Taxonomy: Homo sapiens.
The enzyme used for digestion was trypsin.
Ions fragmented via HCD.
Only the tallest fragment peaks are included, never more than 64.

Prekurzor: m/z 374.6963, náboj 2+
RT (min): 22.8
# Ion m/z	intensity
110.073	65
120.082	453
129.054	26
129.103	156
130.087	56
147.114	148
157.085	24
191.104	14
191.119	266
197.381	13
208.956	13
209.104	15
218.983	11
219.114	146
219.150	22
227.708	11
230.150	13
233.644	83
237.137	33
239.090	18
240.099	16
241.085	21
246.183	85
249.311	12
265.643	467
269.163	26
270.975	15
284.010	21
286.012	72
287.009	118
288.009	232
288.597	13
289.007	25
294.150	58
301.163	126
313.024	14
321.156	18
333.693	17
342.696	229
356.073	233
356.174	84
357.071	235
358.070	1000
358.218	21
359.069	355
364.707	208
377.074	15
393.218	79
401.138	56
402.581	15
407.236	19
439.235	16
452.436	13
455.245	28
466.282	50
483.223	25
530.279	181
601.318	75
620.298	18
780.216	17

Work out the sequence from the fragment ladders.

Charge 2+ and m/z 374.6963 put the neutral mass of the precursor at 747.378 Da.

y ladder (C-terminus first), start = water + proton (19.018):
y1 147.114: +128.096 = K
y2 294.150: +147.036 = M(+15.99)
y3 393.218: +99.068 = V
y4 530.279: +137.061 = H
y5 601.318: +71.039 = A
Subtracting the last y ion from MH+: 147.07 = F

From a start of one proton (1.007), the b ions read from the N-terminal end:
b2 219.114: +218.107 = possibly A + F (order not shown)
b3 356.174: +137.060 = H
b4 455.245: +99.071 = V
Between the last b ion and the whole peptide (MH+ - H2O): 275.13 = possibly F + Q, or K + M(+15.99) (order not shown)

The matched peptide reads FAHVM[Oxidation]K and has a calculated mass of 747.374 Da.

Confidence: near certain, 98%
Peak labels: [(147.114, "y1 +K"), (294.150, "y2 +M[Oxidation]"), (393.218, "y3 +V"), (530.279, "y4 +H"), (265.643, "y4^2"), (601.318, "y5 +A"), (301.163, "y5^2"), (219.114, "b2 +FA"), (356.174, "b3 +H"), (455.245, "b4 +V"), (129.103, "y1-18"), (130.087, "y1-17"), (230.150, "y2-64"), (466.282, "y4-64"), (233.644, "y4-64^2"), (269.163, "y5-64^2"), (191.119, "a2"), (342.696, "precursor-64^2"), (110.073, "immonium H"), (120.082, "immonium F")]